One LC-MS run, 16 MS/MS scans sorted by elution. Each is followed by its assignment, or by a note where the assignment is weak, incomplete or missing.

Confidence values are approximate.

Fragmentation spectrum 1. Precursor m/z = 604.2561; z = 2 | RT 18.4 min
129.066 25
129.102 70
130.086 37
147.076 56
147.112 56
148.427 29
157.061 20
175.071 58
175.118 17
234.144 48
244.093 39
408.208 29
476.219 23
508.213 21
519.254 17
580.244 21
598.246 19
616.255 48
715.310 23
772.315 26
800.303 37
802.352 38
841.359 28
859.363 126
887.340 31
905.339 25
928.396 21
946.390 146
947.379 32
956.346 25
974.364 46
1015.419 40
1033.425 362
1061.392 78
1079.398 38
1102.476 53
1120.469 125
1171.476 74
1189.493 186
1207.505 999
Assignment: SSSSGSVGESSSK with a sodium ion in place of a proton (+21.982 Da) (unlocalised)
Probability correct: 90%
Competing matches: none
Annotation:
129.066 25 ?
129.102 70 y1-H2O
130.086 37 y1-NH3
147.076 56 a2
147.112 56 y1
148.427 29 ?
157.061 20 b2-H2O
175.071 58 b2
175.118 17 ?
234.144 48 y2
244.093 39 b3-H2O
408.208 29 y4
476.219 23 ?
508.213 21 y11-H2O 2+
519.254 17 ?
580.244 21 ?
598.246 19 y6-H2O
616.255 48 y6
715.310 23 ?
772.315 26 ?
800.303 37 b9
802.352 38 y8
841.359 28 y9-H2O
859.363 126 y9
887.340 31 b10
905.339 25 ?
928.396 21 y10-H2O
946.390 146 ?
947.379 32 ?
956.346 25 b11-H2O
974.364 46 b11
1015.419 40 y11-H2O
1033.425 362 y11
1061.392 78 b12
1079.398 38 ?
1102.476 53 ?
1120.469 125 y12
1171.476 74 ?
1189.493 186 ?
1207.505 999 precursor

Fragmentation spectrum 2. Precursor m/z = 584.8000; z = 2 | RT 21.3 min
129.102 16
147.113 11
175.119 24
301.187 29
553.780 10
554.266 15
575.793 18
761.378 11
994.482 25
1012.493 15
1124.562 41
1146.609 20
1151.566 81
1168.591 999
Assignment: KKEEELTNR with a sodium ion in place of a proton (+21.982 Da) (unlocalised)
Probability correct: 40%
Competing matches: none
Annotation:
129.102 16 ?
147.113 11 ?
175.119 24 y1
301.187 29 ?
553.780 10 ?
554.266 15 ?
575.793 18 precursor-H2O 2+
761.378 11 y6
994.482 25 b8
1012.493 15 ?
1124.562 41 ?
1146.609 20 ?
1151.566 81 ?
1168.591 999 precursor

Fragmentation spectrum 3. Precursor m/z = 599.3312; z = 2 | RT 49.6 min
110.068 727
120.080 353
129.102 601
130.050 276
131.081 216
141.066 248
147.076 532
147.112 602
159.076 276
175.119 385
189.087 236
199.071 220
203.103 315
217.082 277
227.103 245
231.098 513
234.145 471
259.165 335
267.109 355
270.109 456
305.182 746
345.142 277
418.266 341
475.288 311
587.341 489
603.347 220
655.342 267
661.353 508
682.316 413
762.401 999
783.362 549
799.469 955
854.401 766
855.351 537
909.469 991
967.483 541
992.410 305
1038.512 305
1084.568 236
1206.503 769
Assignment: IGNNPVQGIASK
Probability correct: 99%
Competing matches: none
Annotation:
110.068 727 ?
120.080 353 ?
129.102 601 y1-H2O
130.050 276 ?
131.081 216 ?
141.066 248 ?
147.076 532 ?
147.112 602 y1
159.076 276 ?
175.119 385 ?
189.087 236 ?
199.071 220 ?
203.103 315 ?
217.082 277 ?
227.103 245 ?
231.098 513 ?
234.145 471 y2
259.165 335 ?
267.109 355 ?
270.109 456 ?
305.182 746 y3
345.142 277 ?
418.266 341 y4
475.288 311 y5
587.341 489 ?
603.347 220 y6
655.342 267 ?
661.353 508 ?
682.316 413 ?
762.401 999 ?
783.362 549 ?
799.469 955 y8
854.401 766 ?
855.351 537 ?
909.469 991 ?
967.483 541 ?
992.410 305 ?
1038.512 305 ?
1084.568 236 y11
1206.503 769 ?

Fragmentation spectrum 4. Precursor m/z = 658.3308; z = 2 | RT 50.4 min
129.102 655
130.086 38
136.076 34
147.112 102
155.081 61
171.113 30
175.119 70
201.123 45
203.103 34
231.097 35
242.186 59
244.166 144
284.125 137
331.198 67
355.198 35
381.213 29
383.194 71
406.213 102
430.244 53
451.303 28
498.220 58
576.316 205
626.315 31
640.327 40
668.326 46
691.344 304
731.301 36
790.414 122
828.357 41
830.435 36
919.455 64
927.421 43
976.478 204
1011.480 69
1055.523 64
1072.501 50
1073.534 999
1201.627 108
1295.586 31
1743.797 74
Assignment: VLEHYDSLDPK
Probability correct: 45%
Competing matches: NIFRQMESYK, probability 20%
The fragments do not clearly separate these candidates.
Annotation under the best match:
129.102 655 y1-H2O
130.086 38 y1-NH3
136.076 34 Y immonium
147.112 102 y1
155.081 61 ?
171.113 30 ?
175.119 70 ?
201.123 45 ?
203.103 34 ?
231.097 35 ?
242.186 59 ?
244.166 144 y2
284.125 137 ?
331.198 67 ?
355.198 35 ?
381.213 29 ?
383.194 71 ?
406.213 102 ?
430.244 53 ?
451.303 28 ?
498.220 58 ?
576.316 205 ?
626.315 31 ?
640.327 40 ?
668.326 46 ?
691.344 304 ?
731.301 36 ?
790.414 122 ?
828.357 41 ?
830.435 36 ?
919.455 64 ?
927.421 43 ?
976.478 204 ?
1011.480 69 ?
1055.523 64 ?
1072.501 50 b9
1073.534 999 ?
1201.627 108 ?
1295.586 31 ?
1743.797 74 ?

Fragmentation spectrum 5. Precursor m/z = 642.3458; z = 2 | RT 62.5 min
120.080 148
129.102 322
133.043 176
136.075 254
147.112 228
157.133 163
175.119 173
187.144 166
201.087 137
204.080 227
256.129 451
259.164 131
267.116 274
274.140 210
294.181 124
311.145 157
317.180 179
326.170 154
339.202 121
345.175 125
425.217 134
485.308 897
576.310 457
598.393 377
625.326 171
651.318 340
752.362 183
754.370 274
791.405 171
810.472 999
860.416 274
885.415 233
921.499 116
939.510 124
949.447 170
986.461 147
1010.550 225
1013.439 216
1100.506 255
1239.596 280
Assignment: SSVAEPDLPLQK
Probability correct: 99%
Competing matches: none
Annotation:
120.080 148 ?
129.102 322 y1-H2O
133.043 176 ?
136.075 254 ?
147.112 228 y1
157.133 163 ?
175.119 173 ?
187.144 166 ?
201.087 137 ?
204.080 227 ?
256.129 451 b3-H2O
259.164 131 ?
267.116 274 ?
274.140 210 b3
294.181 124 ?
311.145 157 ?
317.180 179 a4
326.170 154 int PDL
339.202 121 int PLQ
345.175 125 b4
425.217 134 ?
485.308 897 y4
576.310 457 ?
598.393 377 y5
625.326 171 ?
651.318 340 ?
752.362 183 ?
754.370 274 ?
791.405 171 ?
810.472 999 y7
860.416 274 ?
885.415 233 ?
921.499 116 y8-H2O
939.510 124 y8
949.447 170 ?
986.461 147 ?
1010.550 225 y9
1013.439 216 ?
1100.506 255 ?
1239.596 280 ?

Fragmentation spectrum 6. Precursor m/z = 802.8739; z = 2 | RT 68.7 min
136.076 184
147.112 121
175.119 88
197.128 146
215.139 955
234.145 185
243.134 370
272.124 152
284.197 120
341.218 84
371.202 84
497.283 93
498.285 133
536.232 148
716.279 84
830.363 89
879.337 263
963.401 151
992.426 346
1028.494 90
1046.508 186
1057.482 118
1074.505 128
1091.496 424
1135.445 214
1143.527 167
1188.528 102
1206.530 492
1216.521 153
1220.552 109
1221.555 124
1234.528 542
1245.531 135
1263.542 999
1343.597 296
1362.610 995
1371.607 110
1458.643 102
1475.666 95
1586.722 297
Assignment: unknown

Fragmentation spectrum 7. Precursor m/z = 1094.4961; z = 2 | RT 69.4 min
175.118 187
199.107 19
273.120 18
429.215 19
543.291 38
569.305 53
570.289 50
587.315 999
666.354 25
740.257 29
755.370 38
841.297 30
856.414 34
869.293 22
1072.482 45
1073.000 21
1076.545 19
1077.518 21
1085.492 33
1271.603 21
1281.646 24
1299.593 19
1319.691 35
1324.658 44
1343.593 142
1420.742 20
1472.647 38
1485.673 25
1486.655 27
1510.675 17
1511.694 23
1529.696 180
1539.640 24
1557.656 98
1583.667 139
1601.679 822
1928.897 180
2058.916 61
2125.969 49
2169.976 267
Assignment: EEPTC[Carbamidomethyl]ETPPPVLNDPTVDR with a sodium ion in place of a proton (+21.982 Da) (unlocalised)
Probability correct: 40%
Competing matches: none
Annotation:
175.118 187 y1
199.107 19 int PT
273.120 18 y2-NH3
429.215 19 ?
543.291 38 ?
569.305 53 y5-H2O
570.289 50 y5-NH3
587.315 999 y5
666.354 25 ?
740.257 29 ?
755.370 38 ?
841.297 30 a7
856.414 34 ?
869.293 22 b7
1072.482 45 ?
1073.000 21 ?
1076.545 19 ?
1077.518 21 ?
1085.492 33 precursor-H2O 2+
1271.603 21 ?
1281.646 24 ?
1299.593 19 ?
1319.691 35 y12
1324.658 44 ?
1343.593 142 ?
1420.742 20 y13
1472.647 38 ?
1485.673 25 ?
1486.655 27 b13
1510.675 17 ?
1511.694 23 ?
1529.696 180 ?
1539.640 24 ?
1557.656 98 ?
1583.667 139 b14-H2O
1601.679 822 b14
1928.897 180 ?
2058.916 61 y18
2125.969 49 ?
2169.976 267 ?

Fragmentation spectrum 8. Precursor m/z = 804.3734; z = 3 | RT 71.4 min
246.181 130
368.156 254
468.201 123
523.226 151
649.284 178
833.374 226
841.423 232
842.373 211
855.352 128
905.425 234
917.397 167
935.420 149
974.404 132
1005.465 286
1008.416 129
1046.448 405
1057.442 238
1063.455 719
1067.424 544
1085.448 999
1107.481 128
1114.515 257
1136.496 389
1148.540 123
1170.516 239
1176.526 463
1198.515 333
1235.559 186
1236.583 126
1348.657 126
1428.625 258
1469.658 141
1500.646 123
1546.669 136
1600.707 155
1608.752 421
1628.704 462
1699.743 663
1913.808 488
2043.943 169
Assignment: TEHTQNHSQIVMAEAMTYAVK and a sodium ion in place of a proton (+21.982 Da), position not fixed by the fragments
Probability correct: 40%
Competing matches: none
Annotation:
246.181 130 y2
368.156 254 b3
468.201 123 b8 2+
523.226 151 b9-H2O 2+
649.284 178 ?
833.374 226 ?
841.423 232 ?
842.373 211 ?
855.352 128 ?
905.425 234 ?
917.397 167 b8-H2O
935.420 149 ?
974.404 132 ?
1005.465 286 y9
1008.416 129 ?
1046.448 405 ?
1057.442 238 ?
1063.455 719 b9
1067.424 544 ?
1085.448 999 ?
1107.481 128 ?
1114.515 257 ?
1136.496 389 y10
1148.540 123 a10
1170.516 239 ?
1176.526 463 b10
1198.515 333 ?
1235.559 186 y11
1236.583 126 ?
1348.657 126 y12
1428.625 258 ?
1469.658 141 ?
1500.646 123 ?
1546.669 136 ?
1600.707 155 a14
1608.752 421 ?
1628.704 462 b14
1699.743 663 b15
1913.808 488 b17-H2O
2043.943 169 y18

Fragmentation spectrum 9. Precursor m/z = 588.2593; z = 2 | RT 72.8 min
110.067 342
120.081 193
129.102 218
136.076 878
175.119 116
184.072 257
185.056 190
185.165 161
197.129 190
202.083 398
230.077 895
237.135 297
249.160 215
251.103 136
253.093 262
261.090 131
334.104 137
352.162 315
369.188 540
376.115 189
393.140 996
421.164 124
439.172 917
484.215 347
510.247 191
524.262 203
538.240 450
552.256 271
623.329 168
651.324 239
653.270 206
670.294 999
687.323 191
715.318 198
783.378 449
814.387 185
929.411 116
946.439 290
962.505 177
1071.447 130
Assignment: NDYIWDHVN
Probability correct: 99%
Competing matches: none
Annotation:
110.067 342 ?
120.081 193 ?
129.102 218 ?
136.076 878 Y immonium
175.119 116 ?
184.072 257 ?
185.056 190 ?
185.165 161 ?
197.129 190 ?
202.083 398 a2
230.077 895 b2
237.135 297 int HV
249.160 215 ?
251.103 136 ?
253.093 262 int DH
261.090 131 ?
334.104 137 ?
352.162 315 y3-NH3
369.188 540 y3
376.115 189 b3-NH3
393.140 996 b3
421.164 124 ?
439.172 917 int WDH
484.215 347 y4
510.247 191 ?
524.262 203 ?
538.240 450 int WDHV
552.256 271 int IWDH
623.329 168 ?
651.324 239 ?
653.270 206 y5-NH3
670.294 999 y5
687.323 191 ?
715.318 198 ?
783.378 449 y6
814.387 185 ?
929.411 116 y7-NH3
946.439 290 y7
962.505 177 ?
1071.447 130 ?

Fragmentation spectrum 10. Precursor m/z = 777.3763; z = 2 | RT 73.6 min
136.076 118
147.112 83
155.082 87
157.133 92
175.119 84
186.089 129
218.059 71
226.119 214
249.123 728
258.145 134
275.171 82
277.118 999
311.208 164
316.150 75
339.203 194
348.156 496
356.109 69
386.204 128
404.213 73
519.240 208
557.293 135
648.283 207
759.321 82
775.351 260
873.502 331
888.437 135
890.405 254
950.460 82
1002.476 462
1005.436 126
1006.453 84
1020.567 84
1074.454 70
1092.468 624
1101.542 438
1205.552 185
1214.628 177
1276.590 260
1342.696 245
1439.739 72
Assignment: GQGC[Carbamidomethyl]MFPSTSALVAK
Probability correct: 65%
Competing matches: none
Annotation:
136.076 118 ?
147.112 83 y1
155.082 87 ?
157.133 92 ?
175.119 84 ?
186.089 129 b2
218.059 71 ?
226.119 214 ?
249.123 728 ?
258.145 134 ?
275.171 82 ?
277.118 999 ?
311.208 164 ?
316.150 75 ?
339.203 194 ?
348.156 496 ?
356.109 69 ?
386.204 128 ?
404.213 73 ?
519.240 208 ?
557.293 135 ?
648.283 207 ?
759.321 82 ?
775.351 260 ?
873.502 331 y9
888.437 135 ?
890.405 254 ?
950.460 82 ?
1002.476 462 ?
1005.436 126 ?
1006.453 84 ?
1020.567 84 y10
1074.454 70 ?
1092.468 624 ?
1101.542 438 ?
1205.552 185 ?
1214.628 177 ?
1276.590 260 ?
1342.696 245 ?
1439.739 72 ?

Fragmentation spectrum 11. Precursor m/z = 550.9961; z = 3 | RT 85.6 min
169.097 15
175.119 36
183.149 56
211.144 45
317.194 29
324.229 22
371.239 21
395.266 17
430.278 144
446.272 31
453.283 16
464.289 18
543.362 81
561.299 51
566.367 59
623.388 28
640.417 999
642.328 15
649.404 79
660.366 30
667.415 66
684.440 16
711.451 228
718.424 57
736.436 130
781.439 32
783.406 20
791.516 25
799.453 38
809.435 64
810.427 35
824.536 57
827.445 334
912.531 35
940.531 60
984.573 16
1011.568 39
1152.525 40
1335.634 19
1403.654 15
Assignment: [Carbamidomethyl]-KPIGLTC[Carbamidomethyl]IAPILAAR
Probability correct: 60%
Competing matches: K[Carbamidomethyl]PIGLTC[Carbamidomethyl]IAPILAAR, probability 10%
Positional isomers that this scan does not fully resolve.
Annotation under the best match:
169.097 15 int AP
175.119 36 y1
183.149 56 int PI-CO
211.144 45 int PI
317.194 29 y3
324.229 22 int PIL
371.239 21 ?
395.266 17 int IAPI
430.278 144 y4
446.272 31 ?
453.283 16 b4
464.289 18 ?
543.362 81 y5
561.299 51 ?
566.367 59 b5
623.388 28 y6-NH3
640.417 999 y6
642.328 15 int PIGLTC[Carbamidomethyl]
649.404 79 b6-H2O
660.366 30 ?
667.415 66 b6
684.440 16 ?
711.451 228 y7
718.424 57 ?
736.436 130 ?
781.439 32 ?
783.406 20 ?
791.516 25 ?
799.453 38 a7
809.435 64 b7-H2O
810.427 35 b7-NH3
824.536 57 y8
827.445 334 b7
912.531 35 a8
940.531 60 b8
984.573 16 y9
1011.568 39 b9
1152.525 40 ?
1335.634 19 ?
1403.654 15 ?

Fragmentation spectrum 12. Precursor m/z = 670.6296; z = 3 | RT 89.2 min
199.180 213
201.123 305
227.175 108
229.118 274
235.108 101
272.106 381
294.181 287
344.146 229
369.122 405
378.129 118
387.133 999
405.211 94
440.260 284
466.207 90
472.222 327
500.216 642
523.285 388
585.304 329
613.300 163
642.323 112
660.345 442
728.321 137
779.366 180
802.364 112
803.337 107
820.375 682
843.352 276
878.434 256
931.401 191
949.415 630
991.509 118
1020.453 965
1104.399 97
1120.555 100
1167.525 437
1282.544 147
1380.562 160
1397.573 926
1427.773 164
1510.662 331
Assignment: C[Pyro-carbamidomethyl]KDLIDDFAEC[Carbamidomethyl]HTQFK
Probability correct: 75%
Competing matches: none
Annotation:
199.180 213 int LI-CO
201.123 305 int DL-CO
227.175 108 int LI
229.118 274 int DL
235.108 101 ?
272.106 381 b2
294.181 287 y2
344.146 229 int IDD
369.122 405 b3-H2O
378.129 118 int DDF
387.133 999 b3
405.211 94 y3-NH3
440.260 284 ?
466.207 90 y7-H2O 2+
472.222 327 a4
500.216 642 b4
523.285 388 y4
585.304 329 a5
613.300 163 b5
642.323 112 ?
660.345 442 y5
728.321 137 b6
779.366 180 ?
802.364 112 y6-H2O
803.337 107 ?
820.375 682 y6
843.352 276 b7
878.434 256 ?
931.401 191 y7-H2O
949.415 630 y7
991.509 118 ?
1020.453 965 y8
1104.399 97 ?
1120.555 100 ?
1167.525 437 y9
1282.544 147 y10
1380.562 160 y11-NH3
1397.573 926 y11
1427.773 164 ?
1510.662 331 y12

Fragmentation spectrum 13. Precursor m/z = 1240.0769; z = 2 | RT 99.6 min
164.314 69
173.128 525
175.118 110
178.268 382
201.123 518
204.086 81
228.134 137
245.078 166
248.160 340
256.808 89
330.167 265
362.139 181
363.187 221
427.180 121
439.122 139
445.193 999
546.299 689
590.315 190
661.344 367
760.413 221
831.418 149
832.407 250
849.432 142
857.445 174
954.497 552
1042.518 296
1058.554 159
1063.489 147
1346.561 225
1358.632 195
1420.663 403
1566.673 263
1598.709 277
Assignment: SIEDIKYDFM[Oxidation]DVMDVANLDTK as its M+1 isotope
Probability correct: 55%
Competing matches: SIEDIKYDFMDVM[Oxidation]DVANLDTK as its M+1 isotope, probability 30%
Positional isomers that this scan does not fully resolve.
Annotation under the best match:
164.314 69 ?
173.128 525 a2
175.118 110 ?
178.268 382 ?
201.123 518 b2
204.086 81 ?
228.134 137 int NL
245.078 166 int ED
248.160 340 y2
256.808 89 ?
330.167 265 b3
362.139 181 int M[Oxidation]DV
363.187 221 y3
427.180 121 b4-H2O
439.122 139 ?
445.193 999 b4
546.299 689 ?
590.315 190 y5
661.344 367 y6
760.413 221 y7
831.418 149 b7-H2O
832.407 250 b7-NH3
849.432 142 b7
857.445 174 y8-H2O
954.497 552 ?
1042.518 296 ?
1058.554 159 ?
1063.489 147 ?
1346.561 225 ?
1358.632 195 ?
1420.663 403 ?
1566.673 263 ?
1598.709 277 ?

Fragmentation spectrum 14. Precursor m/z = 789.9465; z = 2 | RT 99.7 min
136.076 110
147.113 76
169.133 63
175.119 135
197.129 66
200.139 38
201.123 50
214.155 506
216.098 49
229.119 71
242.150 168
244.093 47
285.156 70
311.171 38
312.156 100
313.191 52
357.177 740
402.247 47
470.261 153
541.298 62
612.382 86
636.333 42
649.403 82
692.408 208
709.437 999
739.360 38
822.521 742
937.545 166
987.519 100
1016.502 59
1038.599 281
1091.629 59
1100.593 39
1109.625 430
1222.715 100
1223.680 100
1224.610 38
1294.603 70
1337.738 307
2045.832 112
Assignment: [Carbamidomethyl]-ALDLATDLPPLGGIR
Probability correct: 70%
Competing matches: none
Annotation:
136.076 110 ?
147.113 76 ?
169.133 63 ?
175.119 135 y1
197.129 66 ?
200.139 38 ?
201.123 50 int LD-CO
214.155 506 a2
216.098 49 ?
229.119 71 int LD
242.150 168 b2
244.093 47 ?
285.156 70 ?
311.171 38 ?
312.156 100 ?
313.191 52 ?
357.177 740 b3
402.247 47 y4
470.261 153 b4
541.298 62 b5
612.382 86 y6
636.333 42 ?
649.403 82 ?
692.408 208 y7-NH3
709.437 999 y7
739.360 38 b7-H2O
822.521 742 y8
937.545 166 y9
987.519 100 ?
1016.502 59 ?
1038.599 281 y10
1091.629 59 y11-H2O
1100.593 39 ?
1109.625 430 y11
1222.715 100 y12
1223.680 100 ?
1224.610 38 ?
1294.603 70 ?
1337.738 307 y13
2045.832 112 ?

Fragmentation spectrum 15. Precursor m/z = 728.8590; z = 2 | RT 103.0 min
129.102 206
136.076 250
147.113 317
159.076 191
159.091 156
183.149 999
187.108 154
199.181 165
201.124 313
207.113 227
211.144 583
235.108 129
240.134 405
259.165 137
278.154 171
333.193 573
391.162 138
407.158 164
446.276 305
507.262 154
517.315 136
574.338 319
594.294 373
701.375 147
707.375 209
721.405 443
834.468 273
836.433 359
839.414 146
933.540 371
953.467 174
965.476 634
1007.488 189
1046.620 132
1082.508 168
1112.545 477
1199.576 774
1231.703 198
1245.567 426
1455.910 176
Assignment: no peptide assigned

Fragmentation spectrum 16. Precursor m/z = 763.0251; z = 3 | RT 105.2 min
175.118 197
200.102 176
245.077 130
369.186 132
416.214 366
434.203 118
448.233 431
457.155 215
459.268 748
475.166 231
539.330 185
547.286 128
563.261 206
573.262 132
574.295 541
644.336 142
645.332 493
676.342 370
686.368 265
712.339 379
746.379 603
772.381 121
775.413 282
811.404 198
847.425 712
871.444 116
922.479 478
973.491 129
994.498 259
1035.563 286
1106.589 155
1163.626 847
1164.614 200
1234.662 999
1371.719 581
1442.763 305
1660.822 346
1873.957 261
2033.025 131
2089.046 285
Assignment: FSAQLLEMEDEFTTAN[Deamidated]GLNR
Probability correct: 90%
Competing matches: none
Annotation:
175.118 197 y1
200.102 176 ?
245.077 130 ?
369.186 132 ?
416.214 366 ?
434.203 118 b4
448.233 431 ?
457.155 215 ?
459.268 748 y4
475.166 231 ?
539.330 185 ?
547.286 128 b5
563.261 206 ?
573.262 132 ?
574.295 541 y5
644.336 142 ?
645.332 493 y6
676.342 370 ?
686.368 265 ?
712.339 379 ?
746.379 603 y7
772.381 121 b7-NH3
775.413 282 ?
811.404 198 ?
847.425 712 y8
871.444 116 ?
922.479 478 ?
973.491 129 ?
994.498 259 y9
1035.563 286 ?
1106.589 155 ?
1163.626 847 ?
1164.614 200 ?
1234.662 999 ?
1371.719 581 ?
1442.763 305 ?
1660.822 346 ?
1873.957 261 ?
2033.025 131 ?
2089.046 285 ?

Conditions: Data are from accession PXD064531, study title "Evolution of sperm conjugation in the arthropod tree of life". Sample details: organism: Cuerna striata; material: spermatostyles (pooled from several males); extract: SDS-PAGE gel slice, in-gel tryptic digest; fraction: gel slice 4. Digestion enzyme: trypsin. The peptides were measured on Orbitrap Fusion Lumos.